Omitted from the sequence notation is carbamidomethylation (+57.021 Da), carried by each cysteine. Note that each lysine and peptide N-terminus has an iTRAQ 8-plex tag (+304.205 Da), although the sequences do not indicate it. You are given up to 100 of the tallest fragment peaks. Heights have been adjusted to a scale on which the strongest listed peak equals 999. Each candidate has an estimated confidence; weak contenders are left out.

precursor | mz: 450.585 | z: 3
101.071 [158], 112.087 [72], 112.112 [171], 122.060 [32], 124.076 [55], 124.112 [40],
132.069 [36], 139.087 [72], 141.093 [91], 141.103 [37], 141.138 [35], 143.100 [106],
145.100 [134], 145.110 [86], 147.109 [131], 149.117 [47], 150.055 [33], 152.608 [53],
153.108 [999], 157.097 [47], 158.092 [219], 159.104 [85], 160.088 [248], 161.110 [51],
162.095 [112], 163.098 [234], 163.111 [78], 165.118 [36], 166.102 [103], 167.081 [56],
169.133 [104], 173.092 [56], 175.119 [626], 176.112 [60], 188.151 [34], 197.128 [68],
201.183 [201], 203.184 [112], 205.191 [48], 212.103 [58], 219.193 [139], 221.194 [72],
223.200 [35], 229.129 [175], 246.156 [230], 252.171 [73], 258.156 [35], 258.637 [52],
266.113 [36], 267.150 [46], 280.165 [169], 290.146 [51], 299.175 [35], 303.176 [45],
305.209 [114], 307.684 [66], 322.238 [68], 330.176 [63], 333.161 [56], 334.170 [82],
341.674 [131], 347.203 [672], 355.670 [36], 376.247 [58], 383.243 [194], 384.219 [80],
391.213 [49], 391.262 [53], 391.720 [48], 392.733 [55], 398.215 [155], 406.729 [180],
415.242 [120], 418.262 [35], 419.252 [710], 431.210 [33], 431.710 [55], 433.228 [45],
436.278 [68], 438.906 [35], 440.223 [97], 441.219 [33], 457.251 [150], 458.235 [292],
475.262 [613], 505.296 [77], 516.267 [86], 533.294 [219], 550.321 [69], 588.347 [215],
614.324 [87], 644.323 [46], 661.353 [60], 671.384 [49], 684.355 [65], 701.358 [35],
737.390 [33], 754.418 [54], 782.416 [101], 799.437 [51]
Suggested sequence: NNQTLQTAR, 99%
Chemical formula: C48[13C]7H96N19[15N]O19
Calculated mass: 1348.7366 Da
Explained intensity: 40%
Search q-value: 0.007
Source protein: Outer membrane efflux protein (MAE_14730, B0JUA7)
Organism: Microcystis aeruginosa
Ions assigned: [(101.071, "imm Q"), (112.087, "imm R-NH3"), (158.092, "y1-NH3"), (175.119, "y1"), (229.129, "y2-NH3"), (246.156, "y2"), (330.176, "y3-NH3"), (347.203, "y3"), (391.262, "a1"), (419.252, "b1"), (457.251, "y4-H2O"), (458.235, "y4-NH3"), (475.262, "y4"), (516.267, "b2-NH3"), (533.294, "b2"), (588.347, "y5"), (661.353, "b3"), (671.384, "y6-H2O"), (799.437, "y7-H2O")]

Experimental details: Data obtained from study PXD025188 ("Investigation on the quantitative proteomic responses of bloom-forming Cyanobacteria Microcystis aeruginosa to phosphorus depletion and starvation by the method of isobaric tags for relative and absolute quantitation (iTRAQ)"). Sample species: Microcystis aeruginosa. Sample conditions: strain: FACHB-905; material: cells; medium: BG-11 with varied phosphorus; time: 7 days; mixed conditions: phosphorus 5.4 mg/L (2 replicates), 0.054 mg/L (3 replicates), 0 mg/L (3 replicates); fraction: SCX fraction 6. enzyme=trypsin. Instrument: Q Exactive HF; fragmentation: HCD.